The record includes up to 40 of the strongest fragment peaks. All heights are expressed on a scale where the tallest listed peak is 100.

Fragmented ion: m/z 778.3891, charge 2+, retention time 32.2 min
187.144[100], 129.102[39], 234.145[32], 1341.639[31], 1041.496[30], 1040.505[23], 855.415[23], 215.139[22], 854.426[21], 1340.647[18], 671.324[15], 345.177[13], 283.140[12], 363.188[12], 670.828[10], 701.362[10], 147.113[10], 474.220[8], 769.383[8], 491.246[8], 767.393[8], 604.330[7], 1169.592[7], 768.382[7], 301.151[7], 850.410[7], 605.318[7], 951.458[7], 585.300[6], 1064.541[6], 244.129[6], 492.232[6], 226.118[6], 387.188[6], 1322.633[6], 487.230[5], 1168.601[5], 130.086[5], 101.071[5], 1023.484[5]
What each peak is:
| m/z | ion |
|---|---|
| 147.11 | y1 +K |
| 234.15 | y2 +S |
| 363.19 | y3 +E |
| 492.23 | y4 +Q(deam) |
| 605.32 | y5 +L |
| 768.38 | y6 +Y |
| 855.42 | y7 +S |
| 1041.50 | y8 +W |
| 1169.59 | y9 +K |
| 585.30 | y9++ |
| 1341.64 | y11 +GD |
| 671.32 | y11++ |
| 215.14 | b2 +TI |
| 387.19 | b4 +GD |
| 701.36 | b6 +KW |
| 951.46 | b8 +SY |
| 1064.54 | b9 +L |
| 1322.63 | b11 +Q(deam)E |
| 129.10 | y1-H2O |
| 130.09 | y1-NH3 |
| 345.18 | y3-H2O |
| 474.22 | y4-H2O |
| 1023.48 | y8-H2O |
| 187.14 | a2 |
| 769.38 | precursor-H2O++ |
| 244.13 | int DK |
| 301.15 | int GDK |
| 487.23 | int GDKW |
Call: TIGDKWSYLQ(deam)ESK, probability 0.98
PTMs: deamidation on Q10; Precursor mass error: +4.5 ppm; Matched intensity: 77%; Precursor neutral mass: 1554.764 Da; Residues the ladder does not order: T1-I2, G3-D4

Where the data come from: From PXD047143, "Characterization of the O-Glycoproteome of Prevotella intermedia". Sample origin: Prevotella intermedia ATCC 25611 = DSM 20706. Sample conditions: strain: ATCC 25611. Cleaved with trypsin. Note that the instrument was Orbitrap Fusion Lumos.